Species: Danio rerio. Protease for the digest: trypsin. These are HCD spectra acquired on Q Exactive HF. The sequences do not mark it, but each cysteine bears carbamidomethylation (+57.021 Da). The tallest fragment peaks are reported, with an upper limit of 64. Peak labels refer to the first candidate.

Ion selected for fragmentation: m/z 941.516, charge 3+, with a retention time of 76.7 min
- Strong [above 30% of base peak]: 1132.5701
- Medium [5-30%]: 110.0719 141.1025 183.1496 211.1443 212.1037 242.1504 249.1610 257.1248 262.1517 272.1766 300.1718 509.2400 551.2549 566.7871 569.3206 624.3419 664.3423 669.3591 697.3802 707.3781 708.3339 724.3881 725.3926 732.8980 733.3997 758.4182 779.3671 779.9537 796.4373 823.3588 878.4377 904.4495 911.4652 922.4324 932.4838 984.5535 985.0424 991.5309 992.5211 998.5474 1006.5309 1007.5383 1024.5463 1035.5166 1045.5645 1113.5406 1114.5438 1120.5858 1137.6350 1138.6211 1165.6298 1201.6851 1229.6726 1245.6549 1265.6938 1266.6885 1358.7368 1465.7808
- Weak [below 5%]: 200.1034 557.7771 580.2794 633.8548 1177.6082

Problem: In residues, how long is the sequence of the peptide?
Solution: Number of residues: 26.

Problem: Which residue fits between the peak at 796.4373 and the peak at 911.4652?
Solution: They sit 115.0279 apart, and that matches aspartate (D) (residue mass 115.0269).

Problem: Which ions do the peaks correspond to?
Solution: y4 at 509.2400, y5 +A at 580.2794, y6 +Q at 708.3339, y7 +D at 823.3588, y8 +V at 922.4324, y9 +I at 1035.5166, y10 +P at 1132.5701, y10 2+ at 566.7871, y11 +L at 1245.6549, y12 +L at 1358.7368, b2 +LW at 300.1718, b8 at 796.4373, b9 +D at 911.4652, b10 +I at 1024.5463, b11 +L at 1137.6350, b12 +Q at 1265.6938, b10-H2O at 1006.5309, a2 at 272.1766, int(PI-CO) at 183.1496, int(QA) at 200.1034, int(PI) at 211.1443, int(GGP) at 212.1037, int(LQ) at 242.1504, int(QQ) at 257.1248, b10-H2O M+1 at 1007.5383, b12 M+1 at 1266.6885

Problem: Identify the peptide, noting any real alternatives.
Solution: LWTGGPIADILQQALLPIVDQATCTK [90%]

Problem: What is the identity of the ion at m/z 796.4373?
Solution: You are looking at b8 at m/z 796.4373, which corresponds to the first 8 residues (LWTGGPIA), charge 1+.

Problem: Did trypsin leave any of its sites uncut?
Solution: None present.